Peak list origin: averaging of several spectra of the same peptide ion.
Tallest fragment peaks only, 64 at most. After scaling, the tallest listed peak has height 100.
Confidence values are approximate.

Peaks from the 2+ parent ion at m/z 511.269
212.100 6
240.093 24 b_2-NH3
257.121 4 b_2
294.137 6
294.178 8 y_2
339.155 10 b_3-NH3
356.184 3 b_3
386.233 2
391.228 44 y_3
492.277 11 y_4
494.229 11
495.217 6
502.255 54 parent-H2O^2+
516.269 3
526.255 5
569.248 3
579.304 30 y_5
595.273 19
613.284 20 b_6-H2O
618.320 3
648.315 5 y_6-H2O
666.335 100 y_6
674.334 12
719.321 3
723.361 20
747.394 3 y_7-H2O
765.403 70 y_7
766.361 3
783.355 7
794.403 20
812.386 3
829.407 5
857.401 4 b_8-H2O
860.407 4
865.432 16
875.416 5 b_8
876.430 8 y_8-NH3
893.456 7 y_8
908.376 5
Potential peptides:
1. QQVSSTPFK [99%]
PTMs: none
Chemical formula: C45H72N12O15
Calculated mass: 1020.5240 Da
Explained intensity: 72%
Backbone bonds with an ion: 8 of 8

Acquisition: Sample: Zea mays. Spectra were acquired by CID fragmentation.